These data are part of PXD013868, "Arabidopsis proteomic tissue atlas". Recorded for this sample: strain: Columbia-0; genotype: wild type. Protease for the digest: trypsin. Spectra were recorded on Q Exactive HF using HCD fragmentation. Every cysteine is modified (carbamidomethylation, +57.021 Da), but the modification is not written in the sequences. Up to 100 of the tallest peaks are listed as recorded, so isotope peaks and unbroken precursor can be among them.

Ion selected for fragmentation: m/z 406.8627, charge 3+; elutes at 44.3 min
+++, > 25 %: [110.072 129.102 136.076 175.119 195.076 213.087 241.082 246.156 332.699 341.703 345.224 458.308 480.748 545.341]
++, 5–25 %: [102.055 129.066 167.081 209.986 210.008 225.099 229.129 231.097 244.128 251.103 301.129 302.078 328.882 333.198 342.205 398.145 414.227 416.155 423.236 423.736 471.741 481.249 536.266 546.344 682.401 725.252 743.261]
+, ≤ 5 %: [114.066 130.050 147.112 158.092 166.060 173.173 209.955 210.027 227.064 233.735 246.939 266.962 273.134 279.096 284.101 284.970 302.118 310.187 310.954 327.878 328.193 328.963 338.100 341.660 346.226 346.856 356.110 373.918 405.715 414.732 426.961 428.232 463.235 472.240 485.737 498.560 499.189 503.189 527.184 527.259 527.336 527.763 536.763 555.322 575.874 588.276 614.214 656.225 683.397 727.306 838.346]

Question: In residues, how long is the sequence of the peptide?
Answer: Number of residues: 10.

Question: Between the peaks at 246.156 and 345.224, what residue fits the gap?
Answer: The gap amounts to 99.068; the matching residue is valine (V) at residue mass 99.068.

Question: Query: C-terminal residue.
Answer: R, arginine.

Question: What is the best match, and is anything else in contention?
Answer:
1. EEDYHSLVAR (very high)

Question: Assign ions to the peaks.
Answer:
102.055  a1
110.072  immonium H
136.076  immonium Y
158.092  y1-NH3
175.119  y1
225.099  internal HS
229.129  y2-NH3
231.097  a2
241.082  b2-H2O
246.156  y2
251.103  internal DY-CO
273.134  internal YH-CO
279.096  internal DY
301.129  internal YH
332.699  y6-H2O++
333.198  y6-H2O++ isotope
341.703  y6++
342.205  y6++ isotope
345.224  y3
346.226  y3 isotope
356.110  b3-H2O
414.227  y7-H2O++
414.732  y7-H2O++ isotope
416.155  internal DYH
423.236  y7++
423.736  y7++ isotope
458.308  y4
471.741  y8-H2O++
472.240  y8-H2O++ isotope
480.748  y8++
481.249  y8++ isotope
503.189  internal DYHS
536.266  y9-H2O++
536.763  y9-H2O++ isotope
545.341  y5
546.344  y5 isotope
656.225  b5-H2O
682.401  y6
743.261  b6-H2O

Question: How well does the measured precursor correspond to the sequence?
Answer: The calculated m/z is 406.8632, so the error is -1.1 ppm.